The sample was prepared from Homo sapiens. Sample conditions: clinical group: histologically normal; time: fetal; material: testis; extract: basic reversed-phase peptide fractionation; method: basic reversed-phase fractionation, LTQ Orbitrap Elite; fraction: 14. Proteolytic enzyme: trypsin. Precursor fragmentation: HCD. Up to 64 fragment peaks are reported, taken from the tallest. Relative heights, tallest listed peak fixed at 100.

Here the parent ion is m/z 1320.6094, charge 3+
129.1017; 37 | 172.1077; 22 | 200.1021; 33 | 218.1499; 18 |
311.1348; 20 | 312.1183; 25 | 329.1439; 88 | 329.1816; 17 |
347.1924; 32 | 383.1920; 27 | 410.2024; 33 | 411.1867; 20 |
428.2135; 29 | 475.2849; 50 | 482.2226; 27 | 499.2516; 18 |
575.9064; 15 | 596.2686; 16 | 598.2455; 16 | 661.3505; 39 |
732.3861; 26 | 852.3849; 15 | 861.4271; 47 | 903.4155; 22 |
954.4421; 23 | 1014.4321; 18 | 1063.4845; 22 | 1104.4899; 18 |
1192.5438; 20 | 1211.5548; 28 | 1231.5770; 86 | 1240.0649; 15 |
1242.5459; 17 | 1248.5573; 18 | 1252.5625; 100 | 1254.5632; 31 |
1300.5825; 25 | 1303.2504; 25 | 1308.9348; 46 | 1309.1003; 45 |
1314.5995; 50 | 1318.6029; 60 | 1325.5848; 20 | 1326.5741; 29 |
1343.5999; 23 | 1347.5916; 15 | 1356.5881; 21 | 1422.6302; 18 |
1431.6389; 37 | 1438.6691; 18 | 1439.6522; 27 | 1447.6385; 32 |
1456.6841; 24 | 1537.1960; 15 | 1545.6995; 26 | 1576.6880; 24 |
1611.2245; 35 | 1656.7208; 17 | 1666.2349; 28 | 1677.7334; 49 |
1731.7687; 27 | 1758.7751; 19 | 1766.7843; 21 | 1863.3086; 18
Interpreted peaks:
m/z 218.1499: y2 +AK
m/z 347.1924: y3 +E
m/z 475.2849: y4 +K
m/z 661.3505: y6 +GE
m/z 732.3861: y7 +A
m/z 861.4271: y8 +E
m/z 1063.4845: y10 +SD
m/z 1231.5770: y12 +PA
m/z 1318.6029: y13 +S
m/z 1447.6385: y14 +E
m/z 1576.6880: y15 +E
m/z 1677.7334: y16 +T
m/z 903.4155: y17++ +K
m/z 1252.5625: y24++
m/z 1309.1003: y25++ +L
m/z 1545.6995: y29++
m/z 1766.7843: y33++
m/z 200.1021: b2 +QA
m/z 329.1439: b3 +E
m/z 428.2135: b4 +V
m/z 499.2516: b5 +A
m/z 1343.5999: b12
m/z 1456.6841: b13 +L
m/z 129.1017: y1-H2O
m/z 329.1816: y3-H2O
m/z 1300.5825: y13-H2O
m/z 1422.6302: y27-NH3++
m/z 1537.1960: y29-NH3++
m/z 311.1348: b3-H2O
m/z 312.1183: b3-NH3
m/z 410.2024: b4-H2O
m/z 411.1867: b4-NH3
m/z 482.2226: b5-NH3
m/z 596.2686: b6-NH3
m/z 852.3849: b8-H2O
m/z 1211.5548: b11-NH3
m/z 1325.5848: b12-H2O
m/z 1326.5741: b12-NH3
m/z 1438.6691: b13-H2O
m/z 1439.6522: b13-NH3
m/z 1248.5573: b23-NH3++
m/z 1356.5881: b25-NH3++
m/z 1863.3086: b35-NH3++
m/z 172.1077: a2
m/z 1314.5995: precursor-H2O+++
m/z 598.2455: internal PAENGE
Leading candidate: QAEVANQETKEDLPAENGETKTEESPASDEAGEKEAK
Confidence in the match: confident, 99%
PTMs: none
Molecular formula: C161H259N45O71
Intensity explained: 77%
Cleavages seen: 20 of 36
Observed mass: 3958.806 Da